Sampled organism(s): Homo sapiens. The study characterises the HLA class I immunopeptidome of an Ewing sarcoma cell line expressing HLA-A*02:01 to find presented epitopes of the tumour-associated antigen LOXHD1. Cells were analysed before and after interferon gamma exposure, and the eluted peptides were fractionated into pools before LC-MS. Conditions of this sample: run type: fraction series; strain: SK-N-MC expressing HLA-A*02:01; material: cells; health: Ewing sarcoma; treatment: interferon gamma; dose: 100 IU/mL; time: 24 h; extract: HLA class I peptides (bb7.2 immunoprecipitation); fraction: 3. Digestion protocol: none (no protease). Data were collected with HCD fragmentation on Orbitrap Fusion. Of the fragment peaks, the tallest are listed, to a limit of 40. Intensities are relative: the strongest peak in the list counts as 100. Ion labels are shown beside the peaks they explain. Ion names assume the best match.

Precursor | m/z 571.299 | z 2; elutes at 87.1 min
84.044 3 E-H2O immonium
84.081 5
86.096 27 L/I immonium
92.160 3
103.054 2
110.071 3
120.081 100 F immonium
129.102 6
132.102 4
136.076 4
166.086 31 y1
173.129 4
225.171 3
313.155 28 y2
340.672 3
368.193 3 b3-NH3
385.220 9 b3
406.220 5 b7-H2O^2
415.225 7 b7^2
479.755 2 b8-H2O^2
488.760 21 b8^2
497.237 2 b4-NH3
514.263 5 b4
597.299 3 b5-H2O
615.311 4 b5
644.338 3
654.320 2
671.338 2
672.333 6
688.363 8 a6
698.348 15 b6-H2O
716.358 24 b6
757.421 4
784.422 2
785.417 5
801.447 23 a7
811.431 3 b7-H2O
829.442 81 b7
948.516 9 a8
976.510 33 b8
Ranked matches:
1. RLDETTLFF [almost certain, 99%]
PTMs: none
Calculated mass: 1140.5815 Da
Matched intensity: 88%
Bond coverage: 6 of 8
Order not shown by the fragments: R1-D3